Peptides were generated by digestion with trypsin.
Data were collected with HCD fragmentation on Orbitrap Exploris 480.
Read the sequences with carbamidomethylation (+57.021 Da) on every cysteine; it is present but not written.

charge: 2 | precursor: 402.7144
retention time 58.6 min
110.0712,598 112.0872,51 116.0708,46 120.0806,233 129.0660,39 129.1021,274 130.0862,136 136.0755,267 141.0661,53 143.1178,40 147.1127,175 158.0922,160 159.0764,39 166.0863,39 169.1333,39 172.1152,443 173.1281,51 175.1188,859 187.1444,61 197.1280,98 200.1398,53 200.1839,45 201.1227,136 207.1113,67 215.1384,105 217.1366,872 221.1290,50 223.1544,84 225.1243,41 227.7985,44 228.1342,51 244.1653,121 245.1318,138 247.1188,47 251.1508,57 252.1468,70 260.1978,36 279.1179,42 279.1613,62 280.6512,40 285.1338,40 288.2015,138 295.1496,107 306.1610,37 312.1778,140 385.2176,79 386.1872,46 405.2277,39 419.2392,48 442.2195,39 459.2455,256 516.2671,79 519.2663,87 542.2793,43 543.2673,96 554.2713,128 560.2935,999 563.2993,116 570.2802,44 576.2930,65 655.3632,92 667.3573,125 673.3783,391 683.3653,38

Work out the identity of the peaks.
175.12 y1 | 110.07 immonium H | 459.25 b4 | 158.09 y1-NH3 | 554.27 y5 | 667.36 y6 | 223.15 a2 | 251.15 b2 | 112.09 immonium R-NH3

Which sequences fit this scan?
HLAHNGR - fairly confident, 85%

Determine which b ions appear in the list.
b2 and b4.

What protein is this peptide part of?
Mucin-2 (Muc5b, E9Q5I3), residues 73 to 79.